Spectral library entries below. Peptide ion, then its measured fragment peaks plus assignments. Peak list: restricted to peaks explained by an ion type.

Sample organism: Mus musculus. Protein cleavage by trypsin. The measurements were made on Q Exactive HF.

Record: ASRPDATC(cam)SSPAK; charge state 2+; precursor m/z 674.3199
129.102 32 y1-18
130.086 29 y1-17
147.113 57 y1
218.150 19 y2
315.207 60 y3
350.176 5 b7^2+
527.259 47 b5
598.297 6 b6
681.336 6 b7-18
699.332 14 b7
750.359 5 y7
821.378 7 y8
859.388 5 b8
918.416 18 y9-18
928.386 7 b9-18
946.391 6 b9
1005.445 76 a10
1015.431 30 b10-18
1033.439 100 b10
1173.532 10 a12
1201.517 10 b12
Estimated probability: 99%